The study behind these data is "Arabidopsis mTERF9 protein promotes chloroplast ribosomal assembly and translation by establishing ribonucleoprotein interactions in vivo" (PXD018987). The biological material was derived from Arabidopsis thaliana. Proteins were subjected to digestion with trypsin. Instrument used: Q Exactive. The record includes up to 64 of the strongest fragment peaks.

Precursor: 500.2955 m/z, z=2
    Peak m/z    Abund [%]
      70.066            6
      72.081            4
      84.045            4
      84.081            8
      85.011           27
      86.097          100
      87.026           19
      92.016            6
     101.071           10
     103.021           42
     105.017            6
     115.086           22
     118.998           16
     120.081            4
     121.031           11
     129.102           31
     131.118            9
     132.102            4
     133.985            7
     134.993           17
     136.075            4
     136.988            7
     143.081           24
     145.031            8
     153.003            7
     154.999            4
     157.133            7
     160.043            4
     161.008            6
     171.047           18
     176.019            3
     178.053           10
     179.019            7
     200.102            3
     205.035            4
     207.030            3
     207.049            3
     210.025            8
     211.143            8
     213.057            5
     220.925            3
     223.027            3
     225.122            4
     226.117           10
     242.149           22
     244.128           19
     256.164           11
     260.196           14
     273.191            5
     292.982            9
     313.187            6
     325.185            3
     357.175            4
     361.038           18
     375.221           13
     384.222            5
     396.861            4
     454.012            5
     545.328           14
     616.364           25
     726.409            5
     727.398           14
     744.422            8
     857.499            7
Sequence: AALQAGIDKL
Assignment confidence: 99%
Elemental formula: C44H78N12O14
Bond coverage: 7 of 9
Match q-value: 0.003
Measured neutral mass: 998.576 Da
Matched peaks: 86.097 is imm(L/I) | 616.364 is y6 | 143.081 is b2 | 242.149 is AGI internal | 115.086 is a2 | 545.328 is y5 | 727.398 is y7-NH3 | 260.196 is y2 | 375.221 is y3 | 256.164 is b3 | 101.071 is imm(Q) | 744.422 is y7 | 84.081 is imm(K-NH3) | 857.499 is y8 | 313.187 is ALQ internal | 726.409 is y7-H2O | 384.222 is b4 | 84.045 is imm(Q-NH3) | 357.175 is AGID internal | 132.102 is y1